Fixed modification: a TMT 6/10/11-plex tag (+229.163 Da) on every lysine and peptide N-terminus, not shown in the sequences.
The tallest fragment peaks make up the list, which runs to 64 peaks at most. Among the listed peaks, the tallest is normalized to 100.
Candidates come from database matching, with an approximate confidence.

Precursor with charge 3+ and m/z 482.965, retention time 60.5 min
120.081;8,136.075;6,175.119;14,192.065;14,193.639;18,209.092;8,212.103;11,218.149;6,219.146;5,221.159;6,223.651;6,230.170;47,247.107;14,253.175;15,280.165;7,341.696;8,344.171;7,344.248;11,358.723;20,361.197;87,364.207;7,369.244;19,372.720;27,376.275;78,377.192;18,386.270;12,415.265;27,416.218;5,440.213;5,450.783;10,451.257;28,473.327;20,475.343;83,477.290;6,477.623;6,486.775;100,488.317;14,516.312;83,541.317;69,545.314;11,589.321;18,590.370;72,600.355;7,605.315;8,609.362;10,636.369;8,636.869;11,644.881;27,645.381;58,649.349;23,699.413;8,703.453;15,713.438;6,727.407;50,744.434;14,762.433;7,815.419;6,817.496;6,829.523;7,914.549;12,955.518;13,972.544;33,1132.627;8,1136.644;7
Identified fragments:
120.081: immonium F
193.639: b1++
212.103: int PN
230.170: intact tag
364.207: b4-NH3++
372.720: b4++
376.275: y1
386.270: b1
440.213: int PNID
475.343: y2
477.290: parent-NH3+++
477.623: parent-NH3+++ iso1
486.775: b6++
516.312: b2-NH3
590.370: y3
703.453: y4
727.407: b4-NH3
744.434: b4
817.496: y5
914.549: y6
955.518: b6-NH3
972.544: b6
Hits:
- RFPNIDVK [99%]
Calculated monoisotopic mass: 1445.8760 Da
Intensity explained: 51%
From protein: Membrane-associated protein Hem (Hem, P55162)
Order taken from the database: none

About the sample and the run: Species sampled: Drosophila melanogaster. Sample conditions: run type: fraction series; strain: w1118; material: thorax (skeletal muscle), male; mixed conditions: age 1 week and 8 weeks; fraction: 3. Enzyme: trypsin. The spectra come from Orbitrap Fusion, and fragmentation was by HCD.